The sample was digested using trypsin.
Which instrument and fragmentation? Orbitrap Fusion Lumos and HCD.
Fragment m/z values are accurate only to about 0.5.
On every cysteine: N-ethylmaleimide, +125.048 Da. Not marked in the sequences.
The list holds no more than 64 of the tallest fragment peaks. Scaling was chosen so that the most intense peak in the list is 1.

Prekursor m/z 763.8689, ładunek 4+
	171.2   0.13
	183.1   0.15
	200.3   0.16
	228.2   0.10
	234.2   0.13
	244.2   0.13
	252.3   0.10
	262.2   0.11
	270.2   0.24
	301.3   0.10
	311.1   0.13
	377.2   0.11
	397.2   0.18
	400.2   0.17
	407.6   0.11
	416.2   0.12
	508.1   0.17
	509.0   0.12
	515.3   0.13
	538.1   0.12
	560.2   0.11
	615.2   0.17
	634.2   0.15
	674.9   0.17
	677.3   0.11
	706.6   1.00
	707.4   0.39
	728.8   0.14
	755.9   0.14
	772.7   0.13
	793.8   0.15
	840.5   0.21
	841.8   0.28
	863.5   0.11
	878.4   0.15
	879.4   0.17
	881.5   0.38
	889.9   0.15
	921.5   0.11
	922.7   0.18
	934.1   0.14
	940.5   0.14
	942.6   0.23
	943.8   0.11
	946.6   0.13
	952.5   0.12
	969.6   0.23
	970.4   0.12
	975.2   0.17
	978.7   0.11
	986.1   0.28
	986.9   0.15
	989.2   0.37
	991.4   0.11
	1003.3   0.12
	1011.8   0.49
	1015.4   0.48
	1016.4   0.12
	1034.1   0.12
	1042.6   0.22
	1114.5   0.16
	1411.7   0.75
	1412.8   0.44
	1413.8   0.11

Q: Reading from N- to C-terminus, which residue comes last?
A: Lysine, K.

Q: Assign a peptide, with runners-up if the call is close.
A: STNINFYEISSDGNVPSIVHSFEDVGPK
Est. probability: 99%

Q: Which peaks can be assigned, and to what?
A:
y2	244.2
y3	301.3
y4	400.2
b4	416.2
y5	515.3
b6	677.3
y13(2+)	706.6
y14(2+)	755.9
b7	840.5
y16(2+) or y23(3+)	841.8
y8	878.4
y18(2+)	942.6
y19(2+)	986.1
y27(3+)	989.2
y9	1015.4
y9 13C	1016.4
y20(2+)	1042.6
y10	1114.5
y13	1411.7
y13 13C	1412.8

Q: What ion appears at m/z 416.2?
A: The ion at m/z 416.2 is b4, corresponding to the first 4 residues (STNI), charge 1+.

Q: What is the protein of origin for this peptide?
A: Integrin alpha-2 (ITGA2, P17301, Homo sapiens), residues 943 to 970.

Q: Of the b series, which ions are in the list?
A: b4, b6 and b7.